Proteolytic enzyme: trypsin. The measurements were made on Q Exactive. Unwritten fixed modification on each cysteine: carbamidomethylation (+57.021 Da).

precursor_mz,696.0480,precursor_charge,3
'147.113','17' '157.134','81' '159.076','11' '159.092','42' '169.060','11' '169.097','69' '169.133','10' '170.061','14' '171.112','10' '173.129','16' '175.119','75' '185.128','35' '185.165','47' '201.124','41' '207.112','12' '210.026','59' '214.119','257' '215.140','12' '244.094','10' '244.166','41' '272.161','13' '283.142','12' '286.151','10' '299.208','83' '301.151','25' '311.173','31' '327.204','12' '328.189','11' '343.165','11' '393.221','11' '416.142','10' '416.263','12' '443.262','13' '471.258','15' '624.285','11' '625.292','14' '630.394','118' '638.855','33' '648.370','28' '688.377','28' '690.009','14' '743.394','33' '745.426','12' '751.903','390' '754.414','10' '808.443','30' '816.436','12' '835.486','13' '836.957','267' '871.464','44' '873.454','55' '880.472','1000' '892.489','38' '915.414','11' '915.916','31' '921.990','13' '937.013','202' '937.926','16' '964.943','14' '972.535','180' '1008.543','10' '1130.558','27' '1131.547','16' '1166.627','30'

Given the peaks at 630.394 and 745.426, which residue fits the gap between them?
Gap: 115.032 | Match: aspartate (D) | Residue mass: 115.027

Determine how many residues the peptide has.
19 residues long.

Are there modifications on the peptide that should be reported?
Modifications to report: none.

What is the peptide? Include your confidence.
AAAISGIPEREVFDTILQR
Certainty: 99%

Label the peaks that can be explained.
157.134  int. AI-CO
171.112  int. GI
173.129  int. IS-CO
175.119  y1+
185.128  int. AI
201.124  int. IS
214.119  b3+
215.140  int. TI
272.161  int. AIS
286.151  y2-NH3+
299.208  a4+
327.204  b4+
416.263  y3+
443.262  a6+
471.258  b6+
630.394  y5+
638.855  y10++
743.394  y12-NH3++
745.426  y6+
751.903  y12++
808.443  y13++
836.957  y14++
871.464  y15-H2O++
880.472  y15++
892.489  y7+
937.013  y16++
972.535  y17++

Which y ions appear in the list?
y1, y3, y5, y6, y7, y10, y12, y13, y14, y15, y16 and y17.

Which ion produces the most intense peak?
At m/z 880.472: y15++, corresponding to the last 15 residues (SGIPEREVFDTILQR), charge 2+.